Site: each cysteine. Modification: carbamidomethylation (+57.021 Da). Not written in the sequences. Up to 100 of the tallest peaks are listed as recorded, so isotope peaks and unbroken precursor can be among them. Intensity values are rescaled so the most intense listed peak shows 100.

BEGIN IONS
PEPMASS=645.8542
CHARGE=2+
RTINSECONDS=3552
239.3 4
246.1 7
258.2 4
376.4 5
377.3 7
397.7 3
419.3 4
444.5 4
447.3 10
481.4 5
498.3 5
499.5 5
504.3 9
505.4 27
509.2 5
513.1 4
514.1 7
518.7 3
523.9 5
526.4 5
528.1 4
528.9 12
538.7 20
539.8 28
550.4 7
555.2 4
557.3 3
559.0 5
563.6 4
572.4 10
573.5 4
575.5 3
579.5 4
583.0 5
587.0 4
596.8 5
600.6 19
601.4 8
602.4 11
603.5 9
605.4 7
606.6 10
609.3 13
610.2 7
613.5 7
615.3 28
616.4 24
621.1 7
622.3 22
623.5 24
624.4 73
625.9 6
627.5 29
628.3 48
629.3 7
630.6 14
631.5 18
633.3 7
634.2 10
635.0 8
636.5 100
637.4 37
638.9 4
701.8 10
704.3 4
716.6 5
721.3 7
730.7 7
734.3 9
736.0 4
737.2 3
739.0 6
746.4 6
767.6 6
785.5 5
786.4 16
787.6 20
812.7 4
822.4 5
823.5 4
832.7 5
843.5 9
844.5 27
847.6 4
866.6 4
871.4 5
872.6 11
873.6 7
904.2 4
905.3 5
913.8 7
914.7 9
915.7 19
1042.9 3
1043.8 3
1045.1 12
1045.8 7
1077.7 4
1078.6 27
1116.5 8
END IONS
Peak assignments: y5 = 624.4 | y6 +Y = 787.6 | y7 +G = 844.5 | y8 +A = 915.7 | y9 +Y = 1078.6 | y9++ = 539.8 | b3 +VIY = 376.4 | b4 +A = 447.3 | b5 +G = 504.3 | a4 = 419.3 | parent-H2O++ = 636.5
Hits:
- VIYAGYLQMAR[+6.0201], 98%
Molecular formula: C53[13C]6H93N15O15S; Precursor mass error: +3.2 ppm; Bonds covered: 5 of 10; Measured neutral mass: 1289.694 Da; Order not shown by the fragments: V1-I2, L7-R11

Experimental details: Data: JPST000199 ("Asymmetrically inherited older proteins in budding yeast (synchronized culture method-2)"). This sample is of Saccharomyces cerevisiae origin. Conditions of this sample: run type: fraction series; material: mother cells; time: one synchronized cell cycle from virgin G1 cells; fraction: 22. The sample was digested using trypsin. Recorded on LTQ Orbitrap. The fragment scans are low resolution (about ±0.5 m/z).